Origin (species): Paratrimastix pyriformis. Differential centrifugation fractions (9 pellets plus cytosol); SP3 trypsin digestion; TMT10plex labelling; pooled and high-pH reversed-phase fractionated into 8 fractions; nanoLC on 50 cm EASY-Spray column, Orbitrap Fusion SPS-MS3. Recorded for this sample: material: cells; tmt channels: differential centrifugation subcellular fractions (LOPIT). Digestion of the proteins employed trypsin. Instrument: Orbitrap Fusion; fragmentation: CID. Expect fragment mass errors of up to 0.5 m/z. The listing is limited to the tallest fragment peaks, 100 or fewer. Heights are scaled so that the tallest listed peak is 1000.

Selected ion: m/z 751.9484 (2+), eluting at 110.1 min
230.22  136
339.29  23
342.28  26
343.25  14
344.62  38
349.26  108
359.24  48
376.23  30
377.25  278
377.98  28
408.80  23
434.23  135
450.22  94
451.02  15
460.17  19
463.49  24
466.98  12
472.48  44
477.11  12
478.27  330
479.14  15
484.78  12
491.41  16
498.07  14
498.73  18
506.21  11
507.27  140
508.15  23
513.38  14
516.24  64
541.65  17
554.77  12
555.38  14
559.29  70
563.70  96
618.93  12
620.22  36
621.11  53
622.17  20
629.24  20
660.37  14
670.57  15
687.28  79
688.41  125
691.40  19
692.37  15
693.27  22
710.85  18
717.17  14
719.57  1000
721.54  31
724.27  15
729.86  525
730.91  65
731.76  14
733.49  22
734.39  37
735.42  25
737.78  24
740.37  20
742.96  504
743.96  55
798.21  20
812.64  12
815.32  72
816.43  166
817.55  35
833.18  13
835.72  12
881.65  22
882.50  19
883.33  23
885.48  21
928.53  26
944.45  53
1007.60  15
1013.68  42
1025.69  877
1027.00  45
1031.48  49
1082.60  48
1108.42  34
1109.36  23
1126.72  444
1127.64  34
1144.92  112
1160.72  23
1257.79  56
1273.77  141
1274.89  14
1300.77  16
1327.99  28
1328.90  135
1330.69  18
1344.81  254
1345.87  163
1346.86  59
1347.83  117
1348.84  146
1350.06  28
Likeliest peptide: (tmt)-FTPLQQSLLAR
Match confidence: very strong
Modified residues: a TMT 6/10/11-plex tag on the N-terminus; Formula: C66[13C]4H116N17[15N]O18; Calculated mass: 1501.8820 Da; Mass error: +0.2 ppm; Explained intensity: 47%; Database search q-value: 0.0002; Observed mass: 1501.882 Da
Peak labels:
y3 +LAR 359.24
y4 +L 472.48
y5 +S 559.29
y6 +Q 687.28
y7 +Q 815.32
y8 +L 928.53
y9 +P 1025.69
y10 +T 1126.72
y10^2 563.70
b1 +(tmt)-F 377.25
b2 +T 478.27
b4 +PL 688.41
b5 +Q 816.43
b6 +Q 944.45
b7 +S 1031.48
b8 +L 1144.92
b9 +L 1257.79
b10 +A 1328.90
y3-NH3 342.28
b7-H2O 1013.68
a1 349.26
a2 450.22
precursor-H2O^2 742.96
b2 13C 479.14
b5 13C 817.55